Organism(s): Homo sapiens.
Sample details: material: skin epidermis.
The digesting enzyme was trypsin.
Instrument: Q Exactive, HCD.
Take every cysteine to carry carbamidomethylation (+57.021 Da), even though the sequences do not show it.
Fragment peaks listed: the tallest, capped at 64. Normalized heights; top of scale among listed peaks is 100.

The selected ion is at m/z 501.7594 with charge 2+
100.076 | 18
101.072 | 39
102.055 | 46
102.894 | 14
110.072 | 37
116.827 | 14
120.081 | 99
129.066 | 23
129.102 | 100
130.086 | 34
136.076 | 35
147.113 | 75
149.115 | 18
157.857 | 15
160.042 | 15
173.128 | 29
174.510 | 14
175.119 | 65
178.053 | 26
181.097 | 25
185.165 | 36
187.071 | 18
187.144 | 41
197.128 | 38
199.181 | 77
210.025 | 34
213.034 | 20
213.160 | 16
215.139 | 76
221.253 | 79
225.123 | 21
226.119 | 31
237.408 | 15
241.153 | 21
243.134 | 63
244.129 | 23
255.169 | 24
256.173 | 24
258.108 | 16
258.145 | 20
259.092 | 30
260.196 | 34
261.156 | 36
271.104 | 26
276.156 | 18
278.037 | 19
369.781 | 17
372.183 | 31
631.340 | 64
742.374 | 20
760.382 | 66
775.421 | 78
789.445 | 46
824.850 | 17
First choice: (fo)-TIEELQNK
Confidence: 80%
Other candidates: none
Measured neutral mass: 1001.504 Da
Assignments: 101.072 = Imm-Q | 102.055 = a1 | 129.102 = y1-H2O | 130.086 = y1-NH3 | 147.113 = y1 | 215.139 = a2 | 225.123 = b2-H2O | 243.134 = b2 | 244.129 = y2-NH3 | 261.156 = y2 | 372.183 = b3 | 631.340 = y5 | 742.374 = b6 | 760.382 = y6